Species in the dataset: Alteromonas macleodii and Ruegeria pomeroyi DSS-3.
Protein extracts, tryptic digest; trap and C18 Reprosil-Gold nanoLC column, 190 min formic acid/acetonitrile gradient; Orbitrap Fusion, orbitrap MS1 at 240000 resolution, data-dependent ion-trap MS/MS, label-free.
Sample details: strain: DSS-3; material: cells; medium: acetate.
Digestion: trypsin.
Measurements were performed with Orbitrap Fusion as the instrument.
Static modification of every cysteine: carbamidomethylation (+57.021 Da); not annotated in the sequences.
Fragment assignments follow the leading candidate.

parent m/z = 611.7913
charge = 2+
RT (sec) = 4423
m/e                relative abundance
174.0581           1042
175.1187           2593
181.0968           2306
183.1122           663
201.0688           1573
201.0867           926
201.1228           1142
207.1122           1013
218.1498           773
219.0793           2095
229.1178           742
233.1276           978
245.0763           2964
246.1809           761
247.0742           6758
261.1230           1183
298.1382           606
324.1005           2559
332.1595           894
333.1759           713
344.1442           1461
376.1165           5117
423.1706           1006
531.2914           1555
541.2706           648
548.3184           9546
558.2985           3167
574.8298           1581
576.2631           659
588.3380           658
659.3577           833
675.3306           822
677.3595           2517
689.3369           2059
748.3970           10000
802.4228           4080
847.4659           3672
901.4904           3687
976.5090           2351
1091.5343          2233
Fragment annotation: y1 at 175.1187, int. AE at 201.0867, int. EV-CO at 201.1228, a2 at 219.0793, int. EV at 229.1178, int. PY-CO at 233.1276, int. DE at 245.0763, b2 at 247.0742, int. PY at 261.1230, int. AEP at 298.1382, int. DEV at 344.1442, b3 at 376.1165, y4-NH3 at 531.2914, y4 at 548.3184, y5 at 677.3595, y6 at 748.3970, y7 at 847.4659, y8 at 976.5090, y9 at 1091.5343
First choice: MDEVAEPYIR (almost certain)
Elemental formula: C53H83N13O18S
Error: -1.6 ppm
Backbone bonds with an ion: 7 of 9
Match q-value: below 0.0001
Protein match: Uridylate kinase (pyrH, Q5LSV4)
Location: 119-128
Taxon: Ruegeria pomeroyi
Observed mass: 1221.568 Da
Residues the ladder does not order: P7-I9